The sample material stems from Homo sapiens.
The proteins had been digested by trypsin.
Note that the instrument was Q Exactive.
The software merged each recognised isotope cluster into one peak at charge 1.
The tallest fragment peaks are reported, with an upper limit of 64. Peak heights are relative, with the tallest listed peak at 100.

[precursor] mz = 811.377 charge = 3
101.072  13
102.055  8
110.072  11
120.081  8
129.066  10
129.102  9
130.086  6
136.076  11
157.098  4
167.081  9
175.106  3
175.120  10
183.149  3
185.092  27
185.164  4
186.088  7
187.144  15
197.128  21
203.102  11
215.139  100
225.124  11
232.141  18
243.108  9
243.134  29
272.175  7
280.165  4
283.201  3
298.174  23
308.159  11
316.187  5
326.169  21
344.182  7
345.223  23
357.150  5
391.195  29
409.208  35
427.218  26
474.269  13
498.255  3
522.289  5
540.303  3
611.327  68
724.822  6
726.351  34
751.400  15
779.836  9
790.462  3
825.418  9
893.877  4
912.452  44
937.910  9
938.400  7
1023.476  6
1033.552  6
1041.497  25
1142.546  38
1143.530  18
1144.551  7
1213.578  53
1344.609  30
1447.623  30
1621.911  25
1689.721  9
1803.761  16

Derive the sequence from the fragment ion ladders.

Since the precursor at m/z 811.377 has charge 3+, its neutral mass is 2431.109 Da.

y ions read from the C-terminal end; the starting point is water plus a proton (19.018):
y1 175.120: +156.102 = R
y2 232.141: +57.021 = G
y3 345.223: +113.082 = L/I
y4 474.269: +129.046 = E
y5 611.327: +137.058 = H
y6 726.351: +115.024 = D
y7 825.418: +99.067 = V
y8 912.452: +87.034 = S
y9 1041.497: +129.045 = E
y10 1142.546: +101.049 = T
y11 1213.578: +71.032 = A
y12 1344.609: +131.031 = M
y13 1447.623: +103.014 = C
y15 1689.721: +242.098 = possibly N + Q (order not shown)
y16 1803.761: +114.040 = N
What remains between the final y ion and the whole peptide (MH+)? 628.36 = unidentified residues

b series, N-terminal end first, starting from the mass of a proton (1.007):
b2 243.134: +242.127 = possibly E + L/I, or K + N (order not shown)
b3 344.182: +101.048 = T

From b 344.182, y 1803.761 and the neutral mass: 285.18 = unidentified residues

These steps get as far as (242.127 Da)T(285.18 Da)N(242.098 Da)CMATESVDHELGR, leaving the gaps open. Any L could be I.

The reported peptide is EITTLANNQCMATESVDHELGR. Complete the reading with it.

- EI: calculated 242.127, observed 242.127
- TLA: calculated 285.169, observed 285.18
- NQ: calculated 242.102, observed 242.098
The whole peptide comes to 2431.111 Da, against 2431.109 measured.

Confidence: confident
Fragment annotation: 101.072 -> imm. Q, 102.055 -> a1, 110.072 -> imm. H, 175.106 -> int(TT-CO), 175.120 -> y1, 185.092 -> int(TT-H2O), 186.088 -> int(AN), 203.102 -> int(TT), 215.139 -> a2, 225.124 -> b2-H2O, 232.141 -> y2, 243.108 -> int(NQ), 243.134 -> b2, 316.187 -> a3, 326.169 -> b3-H2O, 344.182 -> b3, 345.223 -> y3, 357.150 -> int(NNQ), 427.218 -> b4-H2O, 474.269 -> y4, 540.303 -> b5-H2O, 611.327 -> y5, 726.351 -> y6, 779.836 -> y14-NH3++, 825.418 -> y7, 893.877 -> y16-NH3++, 912.452 -> y8, 937.910 -> y17++, 1023.476 -> y9-H2O, 1041.497 -> y9, 1142.546 -> y10, 1143.530 -> y21-NH3++, 1213.578 -> y11, 1344.609 -> y12, 1447.623 -> y13, 1689.721 -> y15, 1803.761 -> y16